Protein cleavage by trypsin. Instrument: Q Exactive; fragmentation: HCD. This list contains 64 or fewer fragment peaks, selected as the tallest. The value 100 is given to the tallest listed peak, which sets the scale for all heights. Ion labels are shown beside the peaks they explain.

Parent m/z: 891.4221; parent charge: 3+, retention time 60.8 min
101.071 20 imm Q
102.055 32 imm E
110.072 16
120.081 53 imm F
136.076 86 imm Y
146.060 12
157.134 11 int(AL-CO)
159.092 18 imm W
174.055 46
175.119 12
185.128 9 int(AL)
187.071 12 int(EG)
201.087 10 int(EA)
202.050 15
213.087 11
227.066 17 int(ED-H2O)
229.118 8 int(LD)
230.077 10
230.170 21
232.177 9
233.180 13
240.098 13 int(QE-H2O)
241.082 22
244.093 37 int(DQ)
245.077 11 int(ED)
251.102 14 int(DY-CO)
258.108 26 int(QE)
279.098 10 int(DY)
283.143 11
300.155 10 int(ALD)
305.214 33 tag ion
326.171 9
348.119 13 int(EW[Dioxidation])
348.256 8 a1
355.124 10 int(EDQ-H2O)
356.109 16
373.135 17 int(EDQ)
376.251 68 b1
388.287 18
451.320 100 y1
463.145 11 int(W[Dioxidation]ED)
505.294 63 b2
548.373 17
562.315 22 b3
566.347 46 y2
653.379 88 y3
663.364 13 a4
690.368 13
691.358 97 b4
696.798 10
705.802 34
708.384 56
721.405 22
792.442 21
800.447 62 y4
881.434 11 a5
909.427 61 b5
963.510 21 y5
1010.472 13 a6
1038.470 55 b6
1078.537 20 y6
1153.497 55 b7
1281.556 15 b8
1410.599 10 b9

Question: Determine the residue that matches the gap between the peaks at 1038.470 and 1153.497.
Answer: A gap of 115.027 fits aspartate (D), residue mass 115.027.

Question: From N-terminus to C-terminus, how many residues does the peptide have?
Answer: Residue count: 17.

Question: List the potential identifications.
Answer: [TMTpro]-AEGEW[Dioxidation]EDQEALDYFSDK[TMTpro], probability 90%

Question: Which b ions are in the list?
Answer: b1, b2, b3, b4, b5, b6, b7, b8 and b9.

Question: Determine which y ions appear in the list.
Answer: y1, y2, y3, y4, y5 and y6.